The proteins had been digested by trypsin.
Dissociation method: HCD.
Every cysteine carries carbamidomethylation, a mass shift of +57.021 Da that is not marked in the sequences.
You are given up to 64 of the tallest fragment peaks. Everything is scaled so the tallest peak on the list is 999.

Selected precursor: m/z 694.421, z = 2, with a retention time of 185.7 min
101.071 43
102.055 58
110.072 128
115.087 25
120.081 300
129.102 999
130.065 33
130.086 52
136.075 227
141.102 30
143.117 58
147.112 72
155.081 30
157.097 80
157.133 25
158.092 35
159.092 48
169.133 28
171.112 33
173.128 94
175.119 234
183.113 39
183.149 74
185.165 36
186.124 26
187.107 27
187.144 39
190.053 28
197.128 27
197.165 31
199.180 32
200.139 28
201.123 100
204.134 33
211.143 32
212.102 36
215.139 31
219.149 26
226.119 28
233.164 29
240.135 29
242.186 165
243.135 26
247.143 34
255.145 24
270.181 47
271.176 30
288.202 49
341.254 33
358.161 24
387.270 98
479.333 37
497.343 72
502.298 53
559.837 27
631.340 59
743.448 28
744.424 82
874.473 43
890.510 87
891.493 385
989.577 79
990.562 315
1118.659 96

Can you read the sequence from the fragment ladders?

The precursor is at m/z 694.421, its charge is 2+, and its neutral mass is 1386.827 Da.

y ions, from the C-terminus, starting at water plus a proton (19.018):
y1 175.119: +156.101 = R
y2 288.202: +113.083 = L/I
y3 387.270: +99.068 = V
y4 502.298: +115.028 = tentatively D
y5 631.340: +129.042 = E
y6 744.424: +113.084 = L/I
y7 891.493: +147.069 = F
y8 990.562: +99.069 = V
y9 1118.659: +128.097 = K
Taking the last y ion from MH+ leaves 269.18 = a gap, perhaps L/I + R

The b-ion series, read from the N-terminus, with a start of 1.007 (one proton):
b ion 157.097: +156.090 = a gap, perhaps R, or G + V
b ion 270.181: +113.084 = L/I
b ion 497.343: +227.162 = a gap, perhaps K + V

That gives {156.090}LKVFLE{115.028}VLR; these steps do not settle the rest. Any L could be I.

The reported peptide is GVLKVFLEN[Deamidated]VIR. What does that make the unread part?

GV weighs 156.090, for the gap of 156.090.
N[Deamidated] weighs 115.027, for the gap of 115.028.
The whole peptide comes to 1386.823 Da, against 1386.827 measured.

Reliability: 0.99
Fragment matches:
175.12  y1
288.20  y2
387.27  y3
502.30  y4
631.34  y5
744.42  y6
891.49  y7
990.56  y8
1118.66  y9
157.10  b2
270.18  b3
497.34  b5
158.09  y1-NH3
271.18  y2-NH3
874.47  y7-NH3
479.33  b5-H2O
129.10  a2
242.19  a3
215.14  LE-CO internal
219.15  VF-CO internal
243.14  LE internal
247.14  VF internal
341.25  VLK internal
358.16  LEN[Deamidated] internal
102.06  imm. E
120.08  imm. F